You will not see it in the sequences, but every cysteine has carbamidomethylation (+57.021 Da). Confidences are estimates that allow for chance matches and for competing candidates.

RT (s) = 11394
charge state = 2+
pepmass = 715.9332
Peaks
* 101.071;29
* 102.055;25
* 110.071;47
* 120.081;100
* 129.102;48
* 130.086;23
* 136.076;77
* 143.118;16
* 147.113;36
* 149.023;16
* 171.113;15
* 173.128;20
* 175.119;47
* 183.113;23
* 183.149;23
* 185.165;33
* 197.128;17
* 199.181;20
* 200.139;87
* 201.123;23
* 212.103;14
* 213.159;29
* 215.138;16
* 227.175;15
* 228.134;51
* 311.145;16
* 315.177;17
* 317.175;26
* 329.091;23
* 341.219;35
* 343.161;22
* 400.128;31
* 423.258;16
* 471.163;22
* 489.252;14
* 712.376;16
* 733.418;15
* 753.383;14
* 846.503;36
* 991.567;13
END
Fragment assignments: 147.11 y1; 423.26 y3; 991.57 y8; 228.13 b2; 341.22 b3; 129.10 y1-H2O; 130.09 y1-NH3; 200.14 a2; 343.16 int(ENV); 102.06 Imm-E; 136.08 Imm-Y
ID: NLLVLLENVYIK
Chance of being right: 0.90
Mods: none; Intensity explained: 37%; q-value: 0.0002; Protein match: Dolichyl-diphosphooligosaccharide--protein glycosyltransferase 48 kDa subunit (G4V7R9); Precursor neutral mass: 1429.852 Da; Order taken from the database: N1-L2, L5-V9, Y10-I11

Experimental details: Organism of origin: Schistosoma mansoni. Experimental condition: material: male head; time: adult, 45 days after mouse infection; sex: male. Digested with trypsin.